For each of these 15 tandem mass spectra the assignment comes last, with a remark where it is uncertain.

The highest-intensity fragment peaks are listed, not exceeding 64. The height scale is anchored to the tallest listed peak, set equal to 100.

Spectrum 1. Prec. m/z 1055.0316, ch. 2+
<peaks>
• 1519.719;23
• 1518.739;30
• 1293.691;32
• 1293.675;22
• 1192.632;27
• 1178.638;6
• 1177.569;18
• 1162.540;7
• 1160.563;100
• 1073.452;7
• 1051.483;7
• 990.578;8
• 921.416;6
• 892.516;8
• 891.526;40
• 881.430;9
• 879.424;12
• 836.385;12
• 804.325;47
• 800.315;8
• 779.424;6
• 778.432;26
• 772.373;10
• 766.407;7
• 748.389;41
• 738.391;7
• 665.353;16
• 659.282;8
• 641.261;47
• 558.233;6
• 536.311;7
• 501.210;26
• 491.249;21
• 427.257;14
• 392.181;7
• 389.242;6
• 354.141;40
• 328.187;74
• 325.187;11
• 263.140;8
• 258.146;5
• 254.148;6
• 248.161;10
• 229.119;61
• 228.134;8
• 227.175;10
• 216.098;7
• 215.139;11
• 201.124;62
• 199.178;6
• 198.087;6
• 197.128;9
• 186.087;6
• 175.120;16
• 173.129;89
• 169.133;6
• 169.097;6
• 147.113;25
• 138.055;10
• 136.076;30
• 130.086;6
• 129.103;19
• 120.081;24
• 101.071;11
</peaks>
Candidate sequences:
1. VEVVYPSNLDLMPEDFIK picked at isotope +1 (prob. 75%)
2. VEVVYPSN[Deamidated]LDLMPEDFIK (prob. 15%)
The 1 Da shift has two readings: isotope or deamidation.
Observed mass: 2108.049 Da (M+1 peak)
Annotated peaks (top candidate): {"immonium F": 120.081, "y1-H2O": 129.103, "y1-NH3": 130.086, "immonium Y": 136.076, "y1": 147.113, "a2": 201.124, "b2": 229.119, "b3": 328.187, "b4": 427.257, "int(EVVY)": 491.249, "y6": 748.389, "y7": 879.424}

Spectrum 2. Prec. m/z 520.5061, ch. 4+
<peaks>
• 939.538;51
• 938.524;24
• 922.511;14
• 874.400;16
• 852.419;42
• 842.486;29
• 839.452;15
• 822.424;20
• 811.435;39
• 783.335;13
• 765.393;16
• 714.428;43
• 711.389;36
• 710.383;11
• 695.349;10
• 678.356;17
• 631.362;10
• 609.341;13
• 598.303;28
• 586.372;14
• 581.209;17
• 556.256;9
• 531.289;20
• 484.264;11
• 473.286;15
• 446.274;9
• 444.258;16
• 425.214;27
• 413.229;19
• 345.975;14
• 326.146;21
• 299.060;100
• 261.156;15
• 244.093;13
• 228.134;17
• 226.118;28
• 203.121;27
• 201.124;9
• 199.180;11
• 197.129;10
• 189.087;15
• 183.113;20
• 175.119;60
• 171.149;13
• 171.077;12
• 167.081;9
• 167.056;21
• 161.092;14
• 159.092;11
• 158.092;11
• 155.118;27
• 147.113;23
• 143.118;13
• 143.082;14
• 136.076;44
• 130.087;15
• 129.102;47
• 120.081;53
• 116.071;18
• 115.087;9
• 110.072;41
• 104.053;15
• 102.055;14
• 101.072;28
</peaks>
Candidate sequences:
1. STHVMQDN[Deamidated]GAVVQLNATHR (prob. 85%)
2. anything else (prob. 15%)
Intensity explained: 31%
Observed mass: 2077.995 Da
Annotated peaks: {"immonium Q": 101.072, "immonium M": 104.053, "immonium H": 110.072, "y1-NH3": 158.092, "a2": 161.092, "b2-H2O": 171.077, "y1": 175.119, "b2": 189.087, "int(GAV)": 228.134, "int(N[Deamidated]GA)": 244.093, "b3": 326.146, "y3": 413.229, "b4": 425.214, "y4": 484.264, "b5": 556.256, "y5": 598.303, "y6": 711.389, "y7-NH3": 822.424, "y7": 839.452, "y8": 938.524}

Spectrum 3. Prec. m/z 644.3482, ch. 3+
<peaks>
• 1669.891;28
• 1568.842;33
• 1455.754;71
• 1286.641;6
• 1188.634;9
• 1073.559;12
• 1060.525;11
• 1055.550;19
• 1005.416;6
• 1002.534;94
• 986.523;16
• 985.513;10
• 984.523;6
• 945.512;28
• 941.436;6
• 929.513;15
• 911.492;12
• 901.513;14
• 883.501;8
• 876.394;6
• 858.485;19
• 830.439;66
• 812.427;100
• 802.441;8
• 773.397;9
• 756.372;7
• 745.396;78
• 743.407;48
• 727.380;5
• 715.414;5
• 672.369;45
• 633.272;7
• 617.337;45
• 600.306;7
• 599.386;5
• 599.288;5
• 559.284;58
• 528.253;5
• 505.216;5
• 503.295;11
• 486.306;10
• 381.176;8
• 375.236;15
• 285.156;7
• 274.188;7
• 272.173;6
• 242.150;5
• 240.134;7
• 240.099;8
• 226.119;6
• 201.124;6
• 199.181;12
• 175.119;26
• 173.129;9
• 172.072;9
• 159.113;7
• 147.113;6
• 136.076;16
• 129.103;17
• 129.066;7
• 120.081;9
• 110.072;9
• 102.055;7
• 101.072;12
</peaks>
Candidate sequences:
1. RLSSD[Methyl]VASVGSLQNQTVR (prob. 25%)
2. R[Methyl]LSSDVASVGSLQNQTVR (prob. 15%)
3. anything else (prob. 60%)
The fragments leave the site open.
Observed mass: 1930.023 Da
Annotated peaks (top candidate): {"immonium Q": 101.072, "int(LS-CO)": 173.129, "y1": 175.119, "int(LS)": 201.124, "int(LQ)": 242.150, "y2": 274.188, "y3": 375.236, "y4": 503.295, "y5-NH3": 600.306, "y5": 617.337, "b6": 672.369, "a7": 715.414, "y6-H2O": 727.380, "b7": 743.407, "y6": 745.396, "a8": 802.441, "b8-H2O": 812.427, "b8": 830.439, "y7": 858.485, "a9": 901.513, "b9-H2O": 911.492, "b9": 929.513, "y8": 945.512, "y9-H2O": 984.523, "y9-NH3": 985.513, "b10": 986.523, "y9": 1002.534, "b11-H2O": 1055.550, "b11": 1073.559, "y11": 1188.634}

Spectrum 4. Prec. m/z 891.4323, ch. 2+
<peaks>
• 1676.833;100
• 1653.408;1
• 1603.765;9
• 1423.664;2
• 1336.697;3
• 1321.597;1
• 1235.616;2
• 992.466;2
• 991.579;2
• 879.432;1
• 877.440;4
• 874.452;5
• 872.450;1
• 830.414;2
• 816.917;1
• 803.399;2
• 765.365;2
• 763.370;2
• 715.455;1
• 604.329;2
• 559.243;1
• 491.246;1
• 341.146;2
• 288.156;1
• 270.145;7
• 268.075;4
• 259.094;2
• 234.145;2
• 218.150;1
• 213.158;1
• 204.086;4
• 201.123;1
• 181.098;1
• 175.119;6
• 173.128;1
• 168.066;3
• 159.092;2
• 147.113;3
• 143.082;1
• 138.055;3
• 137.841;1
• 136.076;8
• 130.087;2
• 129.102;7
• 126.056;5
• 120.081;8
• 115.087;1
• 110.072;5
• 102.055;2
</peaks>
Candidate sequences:
1. TSVATSELDSWLEQSK picked at isotope +1 (prob. 90%)
Intensity explained: 15%
Observed mass: 1780.850 Da (M+1 peak)
Annotated peaks: {"immonium E": 102.055, "y1-H2O": 129.102, "y1-NH3": 130.087, "y1": 147.113, "immonium W": 159.092, "y2": 234.145, "b3-H2O": 270.145, "b3": 288.156, "y4": 491.246, "y5": 604.329, "y7": 877.440, "y8": 992.466}

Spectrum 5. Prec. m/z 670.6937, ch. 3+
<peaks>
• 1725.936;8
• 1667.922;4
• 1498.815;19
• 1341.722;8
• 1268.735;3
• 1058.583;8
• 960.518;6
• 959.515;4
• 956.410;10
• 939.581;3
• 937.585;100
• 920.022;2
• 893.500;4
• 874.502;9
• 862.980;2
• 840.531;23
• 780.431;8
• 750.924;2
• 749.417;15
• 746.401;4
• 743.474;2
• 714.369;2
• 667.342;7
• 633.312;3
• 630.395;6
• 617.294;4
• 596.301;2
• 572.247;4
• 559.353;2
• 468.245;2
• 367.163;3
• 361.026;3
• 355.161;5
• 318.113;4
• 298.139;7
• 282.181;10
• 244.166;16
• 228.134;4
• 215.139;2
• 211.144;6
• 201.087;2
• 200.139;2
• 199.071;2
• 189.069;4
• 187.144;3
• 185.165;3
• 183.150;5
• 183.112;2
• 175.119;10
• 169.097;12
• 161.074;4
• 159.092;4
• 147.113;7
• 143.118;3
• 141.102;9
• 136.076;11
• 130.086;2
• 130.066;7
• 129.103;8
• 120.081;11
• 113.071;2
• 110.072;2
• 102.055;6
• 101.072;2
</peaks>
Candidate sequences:
1. LGTC[Propionamide]GSPAESVPPLALAVTR (prob. 35%)
2. anything else (prob. 65%)
Observed mass: 2009.059 Da
Annotated peaks: {"immonium E": 102.055, "a2": 143.118, "y1": 175.119, "a3": 244.166, "int(PLA)": 282.181, "int(PAE)": 298.139, "y5": 559.353, "b6-H2O": 572.247, "y6": 630.395, "y7": 743.474, "y8": 840.531, "y9": 937.585, "b10-H2O": 956.410}

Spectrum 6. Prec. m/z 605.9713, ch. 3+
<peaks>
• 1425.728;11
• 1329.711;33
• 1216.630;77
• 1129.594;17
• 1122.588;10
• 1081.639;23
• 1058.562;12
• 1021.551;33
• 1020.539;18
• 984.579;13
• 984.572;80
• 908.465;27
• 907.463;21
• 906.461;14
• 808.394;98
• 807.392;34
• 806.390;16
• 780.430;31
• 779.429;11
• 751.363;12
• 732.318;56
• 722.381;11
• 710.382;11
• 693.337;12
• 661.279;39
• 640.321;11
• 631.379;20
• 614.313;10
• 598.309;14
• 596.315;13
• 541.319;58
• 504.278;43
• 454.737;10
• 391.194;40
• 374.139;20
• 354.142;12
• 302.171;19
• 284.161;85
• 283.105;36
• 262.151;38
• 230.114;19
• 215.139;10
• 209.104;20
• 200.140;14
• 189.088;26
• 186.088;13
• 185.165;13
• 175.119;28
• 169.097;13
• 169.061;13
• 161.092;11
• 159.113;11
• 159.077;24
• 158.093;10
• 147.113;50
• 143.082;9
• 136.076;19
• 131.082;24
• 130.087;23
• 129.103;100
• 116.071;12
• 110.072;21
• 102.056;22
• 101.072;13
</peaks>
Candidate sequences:
1. EGNANISAAEANREQLK picked at isotope +1 (prob. 90%)
Intensity explained: 28%
Observed mass: 1814.892 Da (M+1 peak)
Annotated peaks: {"immonium Q": 101.072, "a1": 102.056, "y1-H2O": 129.103, "y1-NH3": 130.087, "y1": 147.113, "a2": 159.077, "b2-H2O": 169.061, "int(SAA)": 230.114, "b3-H2O": 283.105, "b4-H2O": 354.142, "y13 2+": 722.381, "y9": 1058.562, "y10": 1129.594, "y11": 1216.630, "y12": 1329.711}

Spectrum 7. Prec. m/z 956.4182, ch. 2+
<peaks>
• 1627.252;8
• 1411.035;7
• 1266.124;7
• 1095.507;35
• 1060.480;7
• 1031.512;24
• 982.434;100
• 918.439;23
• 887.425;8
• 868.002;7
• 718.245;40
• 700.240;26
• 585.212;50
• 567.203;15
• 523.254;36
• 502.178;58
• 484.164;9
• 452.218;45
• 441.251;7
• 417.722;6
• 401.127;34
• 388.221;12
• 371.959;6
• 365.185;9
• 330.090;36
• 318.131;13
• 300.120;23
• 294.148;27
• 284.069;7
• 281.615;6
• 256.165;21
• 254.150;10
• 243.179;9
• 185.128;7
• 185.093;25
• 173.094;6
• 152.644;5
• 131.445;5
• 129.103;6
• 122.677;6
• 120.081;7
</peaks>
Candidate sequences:
1. C[Pyro-carbamidomethyl]WATTDVIGC[Carbamidomethyl]EIASAM[Oxidation]K (prob. 75%)
2. anything else (prob. 25%)
Observed mass: 1910.822 Da
Annotated peaks: {"y1-H2O": 129.103, "int(AT)": 173.094, "int(IA)": 185.128, "y2": 294.148, "int(TTD-H2O)": 300.120, "int(TTD)": 318.131, "b2": 330.090, "y3": 365.185, "y4-CH4SO": 388.221, "b3": 401.127, "y4": 452.218, "b4-H2O": 484.164, "b4": 502.178, "y5": 523.254, "b5-H2O": 585.212, "b6-H2O": 700.240, "b6": 718.245, "y9-CH4SO": 918.439, "y9": 982.434, "y10-CH4SO": 1031.512, "y10": 1095.507}

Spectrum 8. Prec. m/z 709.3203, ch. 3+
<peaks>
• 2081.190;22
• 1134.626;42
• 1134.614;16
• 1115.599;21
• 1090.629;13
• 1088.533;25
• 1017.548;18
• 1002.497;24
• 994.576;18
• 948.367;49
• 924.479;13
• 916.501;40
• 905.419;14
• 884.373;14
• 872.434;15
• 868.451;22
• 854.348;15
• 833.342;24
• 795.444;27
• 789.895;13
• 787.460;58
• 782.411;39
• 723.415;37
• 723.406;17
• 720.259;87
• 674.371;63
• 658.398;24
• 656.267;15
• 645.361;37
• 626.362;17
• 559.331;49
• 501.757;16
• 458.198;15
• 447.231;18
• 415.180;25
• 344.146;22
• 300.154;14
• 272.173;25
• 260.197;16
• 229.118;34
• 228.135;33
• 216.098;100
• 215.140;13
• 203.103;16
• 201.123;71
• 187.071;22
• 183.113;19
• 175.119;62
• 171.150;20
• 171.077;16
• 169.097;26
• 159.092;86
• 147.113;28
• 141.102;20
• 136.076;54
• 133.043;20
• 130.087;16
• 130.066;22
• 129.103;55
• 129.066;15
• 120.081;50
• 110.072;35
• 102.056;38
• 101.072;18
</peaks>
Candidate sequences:
1. RGEDM[Oxidation]DLDC[Carbamidomethyl]TEIDGELLK picked at isotope +1 (prob. 99%)
Intensity explained: 32%
Observed mass: 2124.939 Da (M+1 peak)
Annotated peaks: {"immonium E": 102.056, "y1-H2O": 129.103, "y1-NH3": 130.087, "immonium C(cam)": 133.043, "y1": 147.113, "y2": 260.197, "int(GEL)": 300.154, "int(DLD)": 344.146, "int(EIDG)": 415.180, "b4": 458.198, "b6-CH4SO": 656.267, "y6": 674.371, "b6": 720.259, "y7": 787.460, "b7": 833.342, "b8-CH4SO": 884.373, "y8": 916.501, "b8": 948.367, "y9": 1017.548}

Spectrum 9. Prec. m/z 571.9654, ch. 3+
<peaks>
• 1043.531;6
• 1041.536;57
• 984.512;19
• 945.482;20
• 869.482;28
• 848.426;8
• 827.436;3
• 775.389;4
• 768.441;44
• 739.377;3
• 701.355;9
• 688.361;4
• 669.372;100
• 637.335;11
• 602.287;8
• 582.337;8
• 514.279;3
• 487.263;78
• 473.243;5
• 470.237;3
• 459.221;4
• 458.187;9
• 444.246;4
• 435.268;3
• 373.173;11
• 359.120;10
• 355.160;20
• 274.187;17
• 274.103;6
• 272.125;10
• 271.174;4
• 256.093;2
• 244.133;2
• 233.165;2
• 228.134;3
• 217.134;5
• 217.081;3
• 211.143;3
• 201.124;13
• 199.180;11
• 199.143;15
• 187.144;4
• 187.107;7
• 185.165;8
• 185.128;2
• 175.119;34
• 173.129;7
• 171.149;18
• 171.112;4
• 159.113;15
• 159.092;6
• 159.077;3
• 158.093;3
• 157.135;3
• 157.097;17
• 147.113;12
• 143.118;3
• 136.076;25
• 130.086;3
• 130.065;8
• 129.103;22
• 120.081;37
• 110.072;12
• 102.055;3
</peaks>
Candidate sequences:
1. VVIN[Deamidated]GADVPFVDPNTR (prob. 90%)
Intensity explained: 30%
Observed mass: 1712.874 Da
Annotated peaks: {"immonium F": 120.081, "y1-NH3": 158.093, "a2": 171.149, "y1": 175.119, "b2": 199.143, "y4 2+": 244.133, "int(N[Deamidated]GAD)": 359.120, "int(DVPF)": 459.221, "y4-NH3": 470.237, "y8 2+": 473.243, "y4": 487.263, "y5": 602.287, "y6": 701.355, "y7": 848.426, "y8": 945.482}

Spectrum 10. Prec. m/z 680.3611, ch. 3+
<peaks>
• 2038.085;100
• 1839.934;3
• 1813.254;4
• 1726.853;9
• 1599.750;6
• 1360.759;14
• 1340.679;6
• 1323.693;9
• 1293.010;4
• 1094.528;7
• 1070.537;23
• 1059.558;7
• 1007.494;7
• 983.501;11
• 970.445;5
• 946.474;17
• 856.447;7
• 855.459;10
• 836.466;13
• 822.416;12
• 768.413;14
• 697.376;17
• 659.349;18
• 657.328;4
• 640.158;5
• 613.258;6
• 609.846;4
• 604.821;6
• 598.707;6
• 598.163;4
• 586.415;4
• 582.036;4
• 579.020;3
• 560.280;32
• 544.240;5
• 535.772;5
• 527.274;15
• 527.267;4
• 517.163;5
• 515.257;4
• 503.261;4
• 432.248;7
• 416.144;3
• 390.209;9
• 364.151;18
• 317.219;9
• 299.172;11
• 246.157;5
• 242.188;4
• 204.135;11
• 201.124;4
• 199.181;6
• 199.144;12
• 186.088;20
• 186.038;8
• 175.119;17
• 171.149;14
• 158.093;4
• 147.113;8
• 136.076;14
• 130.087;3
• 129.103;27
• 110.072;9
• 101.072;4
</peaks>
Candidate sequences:
1. VVIKNDGEISGGTAGLHSQR picked at isotope +1 (prob. 99%)
Intensity explained: 26%
Observed mass: 2038.061 Da (M+1 peak)
Annotated peaks: {"immonium Q": 101.072, "immonium H": 110.072, "y1-NH3": 158.093, "a2": 171.149, "y1": 175.119, "b2": 199.144, "y3": 390.209, "int(NDGE)": 416.144, "y4": 527.267, "y11 2+": 535.772, "y6": 697.376, "y7": 768.413, "b8": 855.459, "y10": 983.501, "y11": 1070.537, "b14-H2O": 1323.693, "y17": 1726.853, "y18": 1839.934}

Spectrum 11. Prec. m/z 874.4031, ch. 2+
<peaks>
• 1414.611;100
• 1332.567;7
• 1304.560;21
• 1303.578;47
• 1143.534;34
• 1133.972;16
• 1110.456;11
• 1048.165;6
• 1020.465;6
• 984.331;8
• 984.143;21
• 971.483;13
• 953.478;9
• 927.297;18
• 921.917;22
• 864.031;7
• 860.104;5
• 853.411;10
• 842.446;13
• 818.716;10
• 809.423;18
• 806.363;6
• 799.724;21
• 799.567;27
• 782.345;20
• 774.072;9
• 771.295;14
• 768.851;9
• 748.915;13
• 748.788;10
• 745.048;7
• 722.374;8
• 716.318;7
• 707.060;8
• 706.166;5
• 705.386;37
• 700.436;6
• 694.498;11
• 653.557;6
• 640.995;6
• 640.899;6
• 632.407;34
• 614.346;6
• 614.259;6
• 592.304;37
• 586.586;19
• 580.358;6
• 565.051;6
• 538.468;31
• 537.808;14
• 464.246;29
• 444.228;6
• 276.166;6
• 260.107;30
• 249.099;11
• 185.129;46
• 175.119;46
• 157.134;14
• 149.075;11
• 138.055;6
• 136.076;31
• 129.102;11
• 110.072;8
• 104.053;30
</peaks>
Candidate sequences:
1. ALMQC[Carbamidomethyl]GDEHLQSTTR picked at isotope +1 (prob. 99%)
Intensity explained: 47%
Observed mass: 1746.792 Da (M+1 peak)
Annotated peaks: {"immonium M": 104.053, "immonium H": 110.072, "a2": 157.134, "y1": 175.119, "b2": 185.129, "int(MQ)": 260.107, "y2": 276.166, "b4": 444.228, "y4": 464.246, "y5": 592.304, "y6": 705.386, "y12 2+": 716.318, "y7": 842.446, "y8-H2O": 953.478, "y8": 971.483, "y10": 1143.534, "y11": 1303.578, "y12-NH3": 1414.611}

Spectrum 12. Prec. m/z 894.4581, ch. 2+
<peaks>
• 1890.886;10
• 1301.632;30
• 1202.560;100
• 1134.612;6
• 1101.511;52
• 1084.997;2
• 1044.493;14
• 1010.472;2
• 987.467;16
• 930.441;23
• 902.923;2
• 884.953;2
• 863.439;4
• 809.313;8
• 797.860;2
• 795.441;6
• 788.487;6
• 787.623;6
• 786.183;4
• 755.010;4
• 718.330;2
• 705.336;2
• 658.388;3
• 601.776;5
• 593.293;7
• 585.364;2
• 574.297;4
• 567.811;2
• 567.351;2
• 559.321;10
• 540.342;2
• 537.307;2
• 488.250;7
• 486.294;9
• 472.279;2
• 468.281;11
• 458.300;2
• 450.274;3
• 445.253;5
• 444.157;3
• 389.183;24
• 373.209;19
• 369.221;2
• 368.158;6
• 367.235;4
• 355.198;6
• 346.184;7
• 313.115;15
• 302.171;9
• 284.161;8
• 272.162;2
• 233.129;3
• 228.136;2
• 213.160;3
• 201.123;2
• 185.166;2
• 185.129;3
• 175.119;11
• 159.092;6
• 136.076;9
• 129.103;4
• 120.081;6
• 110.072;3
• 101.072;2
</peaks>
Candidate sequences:
1. TSLALVTGGGPGAMEVGNR picked at isotope +1 (prob. 99%)
Intensity explained: 65%
Observed mass: 1786.902 Da (M+1 peak)
Annotated peaks: {"y1": 175.119, "int(LA)": 185.129, "int(LV-CO)": 185.166, "int(SL)": 201.123, "int(LV)": 213.160, "int(SLA)": 272.162, "b3-H2O": 284.161, "b3": 302.171, "y3": 346.184, "b4-H2O": 355.198, "b4": 373.209, "y4": 445.253, "a5": 458.300, "b5-H2O": 468.281, "b5": 486.294, "b6-H2O": 567.351, "y5": 574.297, "b6": 585.364, "y13 2+": 601.776, "y6": 705.336, "parent-H2O 2+": 884.953, "y9": 930.441, "y10": 987.467, "y11": 1044.493, "y12": 1101.511, "y13": 1202.560, "y14": 1301.632}

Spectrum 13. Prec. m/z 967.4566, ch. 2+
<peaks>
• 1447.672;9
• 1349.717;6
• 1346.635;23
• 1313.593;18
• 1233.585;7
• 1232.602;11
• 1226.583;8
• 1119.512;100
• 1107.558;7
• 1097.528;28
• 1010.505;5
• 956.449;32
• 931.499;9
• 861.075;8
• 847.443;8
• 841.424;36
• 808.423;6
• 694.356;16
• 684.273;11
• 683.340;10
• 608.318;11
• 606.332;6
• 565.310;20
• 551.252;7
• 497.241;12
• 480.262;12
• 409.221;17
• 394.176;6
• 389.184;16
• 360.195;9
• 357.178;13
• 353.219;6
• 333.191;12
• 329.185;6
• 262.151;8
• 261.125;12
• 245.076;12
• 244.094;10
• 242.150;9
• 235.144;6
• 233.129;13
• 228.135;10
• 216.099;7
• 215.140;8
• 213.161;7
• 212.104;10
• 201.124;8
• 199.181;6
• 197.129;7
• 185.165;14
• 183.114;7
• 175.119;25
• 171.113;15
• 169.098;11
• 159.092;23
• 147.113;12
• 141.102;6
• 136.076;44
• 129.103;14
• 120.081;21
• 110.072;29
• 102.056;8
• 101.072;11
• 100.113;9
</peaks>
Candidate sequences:
1. LGADETNIYDFEGVSFR picked at isotope +1 (prob. 99%)
Intensity explained: 50%
Observed mass: 1932.899 Da (M+1 peak)
Annotated peaks: {"immonium E": 102.056, "immonium F": 120.081, "immonium Y": 136.076, "b2": 171.113, "y1": 175.119, "int(TN)": 216.099, "int(NI)": 228.135, "b3": 242.150, "int(GAD)": 244.094, "int(DE)": 245.076, "a4": 329.185, "b4": 357.178, "y3": 409.221, "y9-H2O 2+": 551.252, "y5": 565.310, "y6": 694.356, "y7": 841.424, "y8": 956.449, "y9": 1119.512, "y10": 1232.602, "y11": 1346.635}

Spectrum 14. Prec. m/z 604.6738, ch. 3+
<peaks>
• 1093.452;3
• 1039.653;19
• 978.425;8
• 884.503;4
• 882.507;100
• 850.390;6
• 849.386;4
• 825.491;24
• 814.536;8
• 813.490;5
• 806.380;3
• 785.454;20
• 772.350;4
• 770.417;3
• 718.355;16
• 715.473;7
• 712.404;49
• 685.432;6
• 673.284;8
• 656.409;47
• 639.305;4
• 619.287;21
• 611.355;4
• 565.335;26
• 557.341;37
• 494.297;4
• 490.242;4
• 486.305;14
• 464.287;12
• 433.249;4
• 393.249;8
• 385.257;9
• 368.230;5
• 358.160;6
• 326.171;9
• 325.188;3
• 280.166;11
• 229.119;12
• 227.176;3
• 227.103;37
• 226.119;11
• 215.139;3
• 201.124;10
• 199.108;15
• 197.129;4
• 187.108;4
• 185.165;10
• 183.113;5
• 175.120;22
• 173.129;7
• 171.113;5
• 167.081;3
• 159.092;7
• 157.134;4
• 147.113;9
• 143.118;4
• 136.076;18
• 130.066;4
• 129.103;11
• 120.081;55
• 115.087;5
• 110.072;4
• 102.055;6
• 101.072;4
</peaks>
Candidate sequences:
1. LM[Oxidation]EPADVPQVTQLLLK picked at isotope +1 (prob. 35%)
2. anything else (prob. 65%)
Observed mass: 1811.000 Da (M+1 peak)
Annotated peaks: {"immonium Q": 101.072, "immonium E": 102.055, "y1-H2O": 129.103, "y1": 147.113, "b2-CH4SO": 197.129, "b3-CH4SO": 326.171, "b6": 673.284, "y6": 715.473, "b7": 772.350, "y7": 814.536, "y9": 1039.653}

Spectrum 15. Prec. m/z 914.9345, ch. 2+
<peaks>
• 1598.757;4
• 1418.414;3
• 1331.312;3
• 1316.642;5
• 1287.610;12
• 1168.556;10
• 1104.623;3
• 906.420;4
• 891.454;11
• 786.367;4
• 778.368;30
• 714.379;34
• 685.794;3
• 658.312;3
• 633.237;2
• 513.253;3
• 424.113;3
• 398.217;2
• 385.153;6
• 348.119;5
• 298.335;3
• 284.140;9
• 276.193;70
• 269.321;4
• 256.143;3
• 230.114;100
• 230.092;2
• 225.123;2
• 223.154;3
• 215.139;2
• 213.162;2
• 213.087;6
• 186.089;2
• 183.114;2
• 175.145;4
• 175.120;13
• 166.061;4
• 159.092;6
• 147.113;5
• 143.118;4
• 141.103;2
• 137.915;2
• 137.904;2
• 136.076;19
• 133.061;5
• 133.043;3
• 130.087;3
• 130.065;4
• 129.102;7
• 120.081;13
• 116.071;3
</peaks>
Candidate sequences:
1. TRVIEDPDGANFPWPN picked at isotope +1 (prob. 70%)
2. anything else (prob. 30%)
Observed mass: 1827.854 Da (M+1 peak)
Annotated peaks: {"immonium F": 120.081, "y1": 133.061, "immonium W": 159.092, "y2-NH3": 213.087, "y2": 230.114, "b12 2+": 658.312, "b6": 714.379, "b11": 1168.556, "b14": 1598.757}

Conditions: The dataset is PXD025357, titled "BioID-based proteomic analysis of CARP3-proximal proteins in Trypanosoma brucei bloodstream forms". Biological source: Trypanosoma brucei. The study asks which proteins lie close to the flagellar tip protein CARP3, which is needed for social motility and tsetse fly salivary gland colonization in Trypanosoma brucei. Proteins were cut into peptides with trypsin. The instrument in this experiment was Q Exactive. The peak lists were processed by MaxQuant, which moves fragments of known charge to their 1+ m/z.